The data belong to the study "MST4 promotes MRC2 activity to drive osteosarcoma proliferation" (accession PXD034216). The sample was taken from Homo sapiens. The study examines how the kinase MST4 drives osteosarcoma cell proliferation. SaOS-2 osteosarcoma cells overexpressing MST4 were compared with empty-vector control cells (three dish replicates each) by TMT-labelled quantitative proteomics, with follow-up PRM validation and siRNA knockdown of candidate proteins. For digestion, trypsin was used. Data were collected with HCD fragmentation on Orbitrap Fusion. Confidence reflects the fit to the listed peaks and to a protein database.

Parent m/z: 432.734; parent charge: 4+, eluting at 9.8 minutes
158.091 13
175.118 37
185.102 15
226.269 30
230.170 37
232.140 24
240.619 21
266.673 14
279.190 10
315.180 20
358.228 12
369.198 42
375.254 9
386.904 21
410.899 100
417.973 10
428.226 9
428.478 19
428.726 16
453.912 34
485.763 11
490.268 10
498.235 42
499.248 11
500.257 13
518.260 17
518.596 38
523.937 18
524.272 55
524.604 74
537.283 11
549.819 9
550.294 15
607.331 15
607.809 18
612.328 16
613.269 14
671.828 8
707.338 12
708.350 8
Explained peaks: 175.118 (y1 +R) | 232.140 (y2 +G) | 369.198 (y3 +H) | 185.102 (y3(2+)) | 498.235 (y4 +E) | 613.269 (y5 +D) | 485.763 (y6(2+) +K[TMT6plex]) | 358.228 (b1 +[TMT6plex]-Q) | 315.180 (b3(2+) +RD) | 410.899 (b6(3+) +EK[TMT6plex]D) | 453.912 (b7(3+) +E) | 158.091 (y1-17) | 240.619 (y4-18(2+)) | 612.328 (b3-17) | 549.819 (b5-17(2+)) | 607.331 (b6-17(2+)) | 428.226 (prec-18(4+)) | 428.478 (prec-17(4+)) | 230.170 (whole tag) | 428.726 (prec-17(4+)+i)
Call: [TMT6plex]-QRDEK[TMT6plex]DEHGR
Confidence: confident, 99%
Could also be: none found
PTMs: a TMT 6/10/11-plex tag on the N-terminus and a TMT 6/10/11-plex tag on K5; Elemental formula: C65[13C]8H120N22[15N]2O24; Explained intensity: 56%; Backbone bonds with an ion: 8 of 9; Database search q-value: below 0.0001; Protein: Heterogeneous nuclear ribonucleoprotein U-like protein 2 (HNRNPUL2, Q1KMD3); Organism: Homo sapiens; Observed mass: 1726.907 Da